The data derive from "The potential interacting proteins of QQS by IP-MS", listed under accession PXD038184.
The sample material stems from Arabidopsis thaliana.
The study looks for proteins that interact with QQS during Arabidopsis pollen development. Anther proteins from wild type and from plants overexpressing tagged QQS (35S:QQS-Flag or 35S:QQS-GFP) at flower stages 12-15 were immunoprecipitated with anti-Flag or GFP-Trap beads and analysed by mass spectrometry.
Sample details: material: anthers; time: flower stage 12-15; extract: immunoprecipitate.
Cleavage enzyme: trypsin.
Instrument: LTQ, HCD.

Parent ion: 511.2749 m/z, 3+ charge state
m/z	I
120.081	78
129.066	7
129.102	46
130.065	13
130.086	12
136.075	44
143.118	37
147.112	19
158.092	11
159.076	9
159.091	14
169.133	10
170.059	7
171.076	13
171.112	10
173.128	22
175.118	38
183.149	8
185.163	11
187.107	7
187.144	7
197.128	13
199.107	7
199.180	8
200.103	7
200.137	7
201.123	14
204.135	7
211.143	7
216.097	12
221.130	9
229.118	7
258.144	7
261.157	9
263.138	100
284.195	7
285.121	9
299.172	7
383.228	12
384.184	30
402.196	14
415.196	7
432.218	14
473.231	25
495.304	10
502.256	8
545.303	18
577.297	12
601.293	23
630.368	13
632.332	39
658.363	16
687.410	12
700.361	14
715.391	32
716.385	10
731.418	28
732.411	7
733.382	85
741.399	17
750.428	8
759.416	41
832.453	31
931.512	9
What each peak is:
  175.118 y1+
  432.218 y3+
  545.303 y4+
  632.332 y5+
  733.382 y6+
  832.453 y7+
  931.512 y8+
  129.066 b1+
  216.097 b2+
  402.196 b4+
  473.231 b5+
  601.293 b6+
  700.361 b7+
  158.092 y1-NH3+
  415.196 y3-NH3+
  285.121 b3-H2O+
  384.184 b4-H2O+
  258.144 int SVA
  299.172 int VAQ
Top candidate: [Carbamidomethyl]-ASSVAQVVTSLQER
Match confidence: very likely, 85%
Alternative assignments: another sequence or form, long shot, 15%
Monoisotopic mass: 1530.8002 Da; Precursor mass error: +1.8 ppm; Bonds covered: 11 of 13; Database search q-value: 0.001; Protein's organism: Arabidopsis thaliana